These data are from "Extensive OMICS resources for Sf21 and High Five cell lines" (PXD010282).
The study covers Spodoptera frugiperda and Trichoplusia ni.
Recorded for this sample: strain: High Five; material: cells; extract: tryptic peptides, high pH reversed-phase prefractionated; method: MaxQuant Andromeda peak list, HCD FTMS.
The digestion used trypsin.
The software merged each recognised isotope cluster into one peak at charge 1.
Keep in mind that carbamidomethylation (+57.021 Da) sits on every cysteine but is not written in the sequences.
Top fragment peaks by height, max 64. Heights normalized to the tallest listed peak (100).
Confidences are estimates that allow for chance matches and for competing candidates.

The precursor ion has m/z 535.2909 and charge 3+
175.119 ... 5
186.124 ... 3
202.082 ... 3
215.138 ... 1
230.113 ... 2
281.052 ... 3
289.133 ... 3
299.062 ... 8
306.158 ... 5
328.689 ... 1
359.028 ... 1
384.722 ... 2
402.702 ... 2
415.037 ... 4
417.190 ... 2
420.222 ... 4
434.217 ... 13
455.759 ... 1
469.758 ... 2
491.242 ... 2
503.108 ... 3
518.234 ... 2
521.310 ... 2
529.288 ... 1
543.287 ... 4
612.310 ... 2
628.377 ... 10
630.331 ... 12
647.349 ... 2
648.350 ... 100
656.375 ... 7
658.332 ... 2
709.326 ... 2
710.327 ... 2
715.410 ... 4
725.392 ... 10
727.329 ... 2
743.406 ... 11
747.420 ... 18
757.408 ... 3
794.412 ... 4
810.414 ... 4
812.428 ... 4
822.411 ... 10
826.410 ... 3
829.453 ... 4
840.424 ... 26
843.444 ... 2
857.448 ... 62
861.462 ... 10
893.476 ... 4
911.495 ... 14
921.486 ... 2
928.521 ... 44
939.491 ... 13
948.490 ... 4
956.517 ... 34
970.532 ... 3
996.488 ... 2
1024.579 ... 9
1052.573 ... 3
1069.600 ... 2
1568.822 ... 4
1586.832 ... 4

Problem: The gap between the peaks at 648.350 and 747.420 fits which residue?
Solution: Gap: 99.070 | Match: valine (V) | Residue mass: 99.068

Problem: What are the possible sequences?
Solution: KREELSNVLTQMR
Assignment confidence: confident

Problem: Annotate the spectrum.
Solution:
175.119,y(1)
202.082,int(SN)
215.138,int(LT)
230.113,int(TQ)
289.133,y(2)-NH3
306.158,y(2)
328.689,b(5)^2+
417.190,y(3)-NH3
420.222,b(7)-H2O^2+
434.217,y(3)
469.758,b(8)-H2O^2+
518.234,y(4)-NH3
529.288,precursor-H2O^3+
543.287,b(4)
628.377,a(5)
648.350,y(5)
656.375,b(5)
715.410,a(6)
725.392,b(6)-H2O
743.406,b(6)
747.420,y(6)
829.453,a(7)
840.424,b(7)-NH3
843.444,y(7)-H2O
857.448,b(7)
861.462,y(7)
928.521,a(8)
939.491,b(8)-NH3
948.490,y(8)
956.517,b(8)
1052.573,b(9)-NH3
1069.600,b(9)

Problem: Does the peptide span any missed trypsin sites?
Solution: 2, after K1 and R2.